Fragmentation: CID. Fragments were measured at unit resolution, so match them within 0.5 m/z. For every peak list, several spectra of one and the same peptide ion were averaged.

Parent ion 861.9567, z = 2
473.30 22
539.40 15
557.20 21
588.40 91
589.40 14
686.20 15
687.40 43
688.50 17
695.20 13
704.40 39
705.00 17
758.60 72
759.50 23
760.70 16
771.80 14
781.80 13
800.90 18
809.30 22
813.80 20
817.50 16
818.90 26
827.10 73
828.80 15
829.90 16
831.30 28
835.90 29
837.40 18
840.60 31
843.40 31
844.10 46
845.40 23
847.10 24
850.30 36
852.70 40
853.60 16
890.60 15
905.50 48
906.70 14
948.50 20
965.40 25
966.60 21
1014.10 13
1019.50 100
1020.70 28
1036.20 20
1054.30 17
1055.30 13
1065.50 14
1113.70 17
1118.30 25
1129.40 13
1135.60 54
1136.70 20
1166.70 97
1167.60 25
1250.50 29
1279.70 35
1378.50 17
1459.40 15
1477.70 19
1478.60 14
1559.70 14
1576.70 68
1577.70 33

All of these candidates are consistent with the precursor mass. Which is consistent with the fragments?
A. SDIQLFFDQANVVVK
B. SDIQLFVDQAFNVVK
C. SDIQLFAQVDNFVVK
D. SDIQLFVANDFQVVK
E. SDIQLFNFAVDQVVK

The answer is E.

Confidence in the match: 0.99
Annotated peaks: 473.30 y4; 539.40 b5-H2O; 557.20 b5; 588.40 y5; 589.40 y5+i; 686.20 b6-H2O; 687.40 y6; 688.50 y6+i; 704.40 b6; 758.60 y7; 759.50 y7+i; 852.70 p-H2O²⁺; 905.50 y8; 948.50 b8-NH3; 965.40 b8; 1019.50 y9; 1135.60 b10; 1136.70 b10+i; 1166.70 y10; 1167.60 y10+i; 1250.50 b11; 1279.70 y11; 1378.50 b12; 1477.70 b13; 1478.60 b13+i; 1559.70 b14-NH3; 1576.70 b14; 1577.70 b14+i